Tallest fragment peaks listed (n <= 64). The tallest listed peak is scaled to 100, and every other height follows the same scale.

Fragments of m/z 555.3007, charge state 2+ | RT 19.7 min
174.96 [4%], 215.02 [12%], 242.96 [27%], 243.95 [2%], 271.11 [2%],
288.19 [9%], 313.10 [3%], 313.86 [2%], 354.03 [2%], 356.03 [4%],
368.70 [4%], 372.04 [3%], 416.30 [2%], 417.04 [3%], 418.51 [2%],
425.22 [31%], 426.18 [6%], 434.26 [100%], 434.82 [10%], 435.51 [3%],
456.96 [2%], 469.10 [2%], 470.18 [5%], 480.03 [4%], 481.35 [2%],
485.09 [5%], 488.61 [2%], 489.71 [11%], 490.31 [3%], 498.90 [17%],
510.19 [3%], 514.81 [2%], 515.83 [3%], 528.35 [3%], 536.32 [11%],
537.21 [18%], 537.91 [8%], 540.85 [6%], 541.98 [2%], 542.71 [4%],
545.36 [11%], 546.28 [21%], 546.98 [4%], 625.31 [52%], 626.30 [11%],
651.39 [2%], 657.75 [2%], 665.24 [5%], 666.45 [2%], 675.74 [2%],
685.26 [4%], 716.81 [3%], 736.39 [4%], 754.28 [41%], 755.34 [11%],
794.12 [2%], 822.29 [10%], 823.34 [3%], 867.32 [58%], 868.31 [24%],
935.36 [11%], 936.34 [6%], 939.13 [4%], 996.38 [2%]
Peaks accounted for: 174.96 (y1 +R) | 288.19 (y2 +L) | 425.22 (y3 +H) | 625.31 (y5 +AE) | 313.10 (y5^2) | 754.28 (y6 +E) | 867.32 (y7 +L) | 434.26 (y7^2) | 996.38 (y8 +E) | 498.90 (y8^2) | 242.96 (b2 +LE) | 356.03 (b3 +L) | 485.09 (b4 +E) | 685.26 (b6 +AE) | 822.29 (b7 +H) | 935.36 (b8 +L) | 271.11 (y2-NH3) | 537.21 (y4-NH3) | 489.71 (y8-H2O^2) | 215.02 (a2) | 546.28 (p-H2O^2) | 426.18 (y3 13C) | 626.30 (y5 13C) | 755.34 (y6 13C) | 823.34 (b7 13C) | 868.31 (y7 13C) | 936.34 (b8 13C)
Ranking: {"LELEAEHLR": "secure, 99%"}
Calculated mass: 1108.5877 Da
Error: -0.7 ppm
Bond coverage: 7 of 8
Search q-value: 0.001
Taxon: Halobacterium salinarum
Precursor neutral mass: 1108.587 Da
Residues the ladder does not order: A5-E6

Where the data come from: The study covers Halobacterium salinarum and Homo sapiens. Digestion of the proteins employed trypsin. Recorded with CID fragmentation (instrument: LTQ Orbitrap). Fragment tolerance: 0.5 m/z.